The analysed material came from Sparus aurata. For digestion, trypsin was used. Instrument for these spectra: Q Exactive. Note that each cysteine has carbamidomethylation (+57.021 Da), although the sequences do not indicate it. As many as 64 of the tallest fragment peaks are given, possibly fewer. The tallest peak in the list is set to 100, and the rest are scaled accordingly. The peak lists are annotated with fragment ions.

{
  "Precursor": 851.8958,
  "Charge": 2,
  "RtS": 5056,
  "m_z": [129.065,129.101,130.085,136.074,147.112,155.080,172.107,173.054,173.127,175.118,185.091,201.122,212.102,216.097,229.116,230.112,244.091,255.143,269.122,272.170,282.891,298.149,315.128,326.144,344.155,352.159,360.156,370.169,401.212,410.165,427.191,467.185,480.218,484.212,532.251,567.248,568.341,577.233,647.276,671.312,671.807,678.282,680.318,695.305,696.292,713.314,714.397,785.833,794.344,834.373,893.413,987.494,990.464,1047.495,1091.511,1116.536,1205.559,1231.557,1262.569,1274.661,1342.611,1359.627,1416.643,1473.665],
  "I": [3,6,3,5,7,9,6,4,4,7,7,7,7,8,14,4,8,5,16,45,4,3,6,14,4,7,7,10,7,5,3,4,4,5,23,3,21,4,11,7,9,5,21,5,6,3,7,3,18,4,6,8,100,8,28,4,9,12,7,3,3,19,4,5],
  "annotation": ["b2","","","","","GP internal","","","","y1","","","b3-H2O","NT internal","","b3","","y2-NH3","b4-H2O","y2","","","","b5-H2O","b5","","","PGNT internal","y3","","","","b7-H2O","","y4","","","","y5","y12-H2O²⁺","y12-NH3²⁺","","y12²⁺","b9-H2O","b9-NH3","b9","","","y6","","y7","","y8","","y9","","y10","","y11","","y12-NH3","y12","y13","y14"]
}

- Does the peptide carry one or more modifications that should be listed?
  Modifications to report: none.

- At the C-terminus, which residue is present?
  R = arginine.

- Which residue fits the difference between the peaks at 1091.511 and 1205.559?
  A gap of 114.048 fits asparagine (N), residue mass 114.043.

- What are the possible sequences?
  1) GATGGPGNTPVFDMEPR, very high

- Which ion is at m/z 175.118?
  m/z 175.118, ion y1, the last residue (R), charge 1+.

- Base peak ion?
  The peak at m/z 990.464 is the ion y8, which here means the last 8 residues (PVFDMEPR), charge 1+.